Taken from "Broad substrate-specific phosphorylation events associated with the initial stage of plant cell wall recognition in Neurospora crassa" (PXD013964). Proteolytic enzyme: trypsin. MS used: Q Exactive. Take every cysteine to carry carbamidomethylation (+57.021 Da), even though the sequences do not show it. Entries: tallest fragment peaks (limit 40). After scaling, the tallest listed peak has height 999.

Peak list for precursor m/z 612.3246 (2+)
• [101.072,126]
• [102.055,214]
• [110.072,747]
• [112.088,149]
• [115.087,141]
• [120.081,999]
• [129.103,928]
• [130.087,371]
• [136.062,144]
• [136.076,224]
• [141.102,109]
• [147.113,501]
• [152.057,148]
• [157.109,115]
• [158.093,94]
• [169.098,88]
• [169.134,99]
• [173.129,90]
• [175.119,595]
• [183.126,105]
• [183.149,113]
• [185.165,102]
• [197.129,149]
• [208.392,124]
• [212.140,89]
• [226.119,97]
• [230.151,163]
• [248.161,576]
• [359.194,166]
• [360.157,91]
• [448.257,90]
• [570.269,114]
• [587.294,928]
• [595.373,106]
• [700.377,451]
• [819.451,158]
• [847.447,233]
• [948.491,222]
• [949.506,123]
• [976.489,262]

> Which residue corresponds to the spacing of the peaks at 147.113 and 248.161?
It works out to 101.048, which fits threonine (T) (residue mass 101.048).

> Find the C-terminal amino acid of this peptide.
Lysine, i.e. K.

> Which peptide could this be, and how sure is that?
{"RAPFDLFETK": "99%"}

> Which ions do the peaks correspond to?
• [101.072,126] unassigned
• [102.055,214] imm. E
• [110.072,747] unassigned
• [112.088,149] imm. R-17
• [115.087,141] unassigned
• [120.081,999] imm. F
• [129.103,928] y1-18
• [130.087,371] y1-17
• [136.062,144] unassigned
• [136.076,224] unassigned
• [141.102,109] internal-AP-28
• [147.113,501] y1
• [152.057,148] unassigned
• [157.109,115] unassigned
• [158.093,94] unassigned
• [169.098,88] internal-AP
• [169.134,99] unassigned
• [173.129,90] unassigned
• [175.119,595] unassigned
• [183.126,105] unassigned
• [183.149,113] unassigned
• [185.165,102] unassigned
• [197.129,149] unassigned
• [208.392,124] unassigned
• [212.140,89] unassigned
• [226.119,97] unassigned
• [230.151,163] y2-18
• [248.161,576] y2
• [359.194,166] y3-18
• [360.157,91] internal-PFD
• [448.257,90] unassigned
• [570.269,114] b5-17
• [587.294,928] b5
• [595.373,106] unassigned
• [700.377,451] b6
• [819.451,158] a7
• [847.447,233] b7
• [948.491,222] a8
• [949.506,123] unassigned
• [976.489,262] b8

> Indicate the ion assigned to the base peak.
The m/z 120.081 peak is imm. F, meaning the immonium ion of phenylalanine.